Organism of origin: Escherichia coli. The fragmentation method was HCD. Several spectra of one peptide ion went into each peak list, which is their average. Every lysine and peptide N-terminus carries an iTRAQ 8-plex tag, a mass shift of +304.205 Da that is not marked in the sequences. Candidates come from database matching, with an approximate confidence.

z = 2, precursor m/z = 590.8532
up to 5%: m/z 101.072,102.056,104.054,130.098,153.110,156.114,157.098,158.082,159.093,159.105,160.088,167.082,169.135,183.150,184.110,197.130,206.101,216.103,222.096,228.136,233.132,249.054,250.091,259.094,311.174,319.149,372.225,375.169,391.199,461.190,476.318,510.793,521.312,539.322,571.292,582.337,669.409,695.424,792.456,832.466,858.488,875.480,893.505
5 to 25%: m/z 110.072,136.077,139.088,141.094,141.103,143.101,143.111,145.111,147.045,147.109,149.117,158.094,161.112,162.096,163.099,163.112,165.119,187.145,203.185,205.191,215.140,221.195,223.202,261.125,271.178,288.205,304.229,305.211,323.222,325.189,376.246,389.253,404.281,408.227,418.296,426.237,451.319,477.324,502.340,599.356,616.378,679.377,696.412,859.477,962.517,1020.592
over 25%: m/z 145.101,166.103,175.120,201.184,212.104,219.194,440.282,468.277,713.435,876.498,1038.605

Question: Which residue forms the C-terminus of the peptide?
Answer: Arginine, symbol R.

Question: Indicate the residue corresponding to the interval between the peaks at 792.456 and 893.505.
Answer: Taking the difference yields 101.049, in agreement with threonine (T), residue mass 101.048.

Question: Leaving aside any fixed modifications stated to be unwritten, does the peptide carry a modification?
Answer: No.

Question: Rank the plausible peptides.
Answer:
1) YPNLTIR (0.99)

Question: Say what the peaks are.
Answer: 175.120 y1, 288.205 y2, 389.253 y3, 502.340 y4, 616.378 y5, 713.435 y6, 468.277 b1, 679.377 b3, 792.456 b4, 893.505 b5, 158.094 y1-17, 271.178 y2-17, 372.225 y3-17, 599.356 y5-17, 695.424 y6-18, 696.412 y6-17, 440.282 a1, 582.337 prec-17^2, 325.189 int PNL, 426.237 int PNLT, 539.322 int PNLTI, 136.077 imm. Y, 305.211 intact tag

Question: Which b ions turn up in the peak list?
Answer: b1, b3, b4 and b5.

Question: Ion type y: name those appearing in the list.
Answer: y1, y2, y3, y4, y5 and y6.